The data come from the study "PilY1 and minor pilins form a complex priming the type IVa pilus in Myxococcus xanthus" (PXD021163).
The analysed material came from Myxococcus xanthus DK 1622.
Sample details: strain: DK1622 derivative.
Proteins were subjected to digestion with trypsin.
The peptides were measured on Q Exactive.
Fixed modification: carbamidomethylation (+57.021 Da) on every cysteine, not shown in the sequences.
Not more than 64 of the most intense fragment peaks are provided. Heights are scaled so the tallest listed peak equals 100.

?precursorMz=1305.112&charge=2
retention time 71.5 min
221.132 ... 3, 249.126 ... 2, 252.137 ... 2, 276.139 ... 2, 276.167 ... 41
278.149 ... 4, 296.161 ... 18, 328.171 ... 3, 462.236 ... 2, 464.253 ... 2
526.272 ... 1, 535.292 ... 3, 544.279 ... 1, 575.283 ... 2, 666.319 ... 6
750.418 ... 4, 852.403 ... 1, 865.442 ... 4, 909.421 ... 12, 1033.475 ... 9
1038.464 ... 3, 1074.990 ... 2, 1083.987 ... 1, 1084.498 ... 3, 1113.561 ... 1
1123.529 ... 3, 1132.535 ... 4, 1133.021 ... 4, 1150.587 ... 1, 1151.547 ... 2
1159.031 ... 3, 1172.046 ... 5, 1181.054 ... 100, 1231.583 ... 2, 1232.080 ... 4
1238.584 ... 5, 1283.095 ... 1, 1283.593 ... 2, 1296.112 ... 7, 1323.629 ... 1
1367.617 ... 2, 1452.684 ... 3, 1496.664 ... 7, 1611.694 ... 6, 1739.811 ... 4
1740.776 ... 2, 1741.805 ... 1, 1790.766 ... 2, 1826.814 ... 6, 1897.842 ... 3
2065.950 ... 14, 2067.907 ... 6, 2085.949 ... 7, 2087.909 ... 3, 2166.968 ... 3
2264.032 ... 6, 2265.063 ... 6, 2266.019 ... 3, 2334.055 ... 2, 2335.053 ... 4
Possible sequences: {"FTPPTPAASKDEESLEGWGFADTR": "confident, 99%"}
Mods: none; Elemental formula: C116H169N29O40; Calculated monoisotopic mass: 2608.2082 Da; Matched intensity: 84%; Protein match: Oxidase, FAD binding (MXAN_1676, Q1DBP5); Protein's organism: Myxococcus xanthus; Order taken from the database: P6-A7, G19-F20, A21-D22, T23-R24
Annotation: y2 = 276.167, y4 = 462.236, y6 = 666.319, y7 = 852.403, y8 = 909.421, y9 = 1038.464, y10 = 1151.547, y11 = 1238.584, y12 = 1367.617, y13 = 1496.664, y14 = 1611.694, y15 = 1739.811, y16 = 1826.814, y17 = 1897.842, y19 = 2065.950, y19²⁺ = 1033.475, y20 = 2166.968, y20²⁺ = 1083.987, y21 = 2264.032, y21²⁺ = 1132.535, y22²⁺ = 1181.054, y23²⁺ = 1231.583, b2 = 249.126, b5 = 544.279, b11 = 1113.561, b22 = 2334.055, y20-H2O²⁺ = 1074.990, y21-H2O²⁺ = 1123.529, y22-H2O²⁺ = 1172.046, b3-H2O = 328.171, b5-H2O = 526.272, b17-NH3 = 1740.776, b22-NH3²⁺ = 1159.031, a2 = 221.132, prec-H2O²⁺ = 1296.112, internal-TPP-H2O = 278.149, internal-TPP = 296.161, internal-PPTPA = 464.253, y23²⁺ 13C = 1232.080, b22 13C = 2335.053